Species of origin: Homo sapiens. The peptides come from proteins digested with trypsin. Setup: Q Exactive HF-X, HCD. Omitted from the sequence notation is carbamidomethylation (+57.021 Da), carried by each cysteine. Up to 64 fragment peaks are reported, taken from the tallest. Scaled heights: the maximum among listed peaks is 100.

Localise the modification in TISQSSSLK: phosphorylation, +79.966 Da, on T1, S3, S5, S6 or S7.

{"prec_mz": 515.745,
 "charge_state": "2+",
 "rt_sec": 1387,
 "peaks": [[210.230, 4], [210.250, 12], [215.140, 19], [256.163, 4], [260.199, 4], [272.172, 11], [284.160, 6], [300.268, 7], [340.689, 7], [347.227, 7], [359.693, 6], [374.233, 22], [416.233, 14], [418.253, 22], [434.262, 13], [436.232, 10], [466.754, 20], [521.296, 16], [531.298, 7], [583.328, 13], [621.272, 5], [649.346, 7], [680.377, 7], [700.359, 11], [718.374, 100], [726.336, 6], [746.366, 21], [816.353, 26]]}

S3 fits b2+ at 215.140 and y7+ at 816.353; the alternative, T1, fails to. y5+ at 521.296 and y6+ at 649.346 can be matched with the modification on S3, but not with it on S5. It is S3, and not S6, that fits y4+ at 434.262, y5+ at 521.296 and y6+ at 649.346. site: S3 | peptide: TIS(+79.97)QSSSLK.

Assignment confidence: very high, 99%
Fragment annotation: 215.140 is b2+ | 260.199 is y2+ | 284.160 is b3-H3PO4+ | 347.227 is y3+ | 359.693 is y7-H3PO4++ | 416.233 is y8-H3PO4++ | 434.262 is y4+ | 466.754 is precursor-H3PO4++ | 521.296 is y5+ | 649.346 is y6+ | 718.374 is y7-H3PO4+ | 816.353 is y7+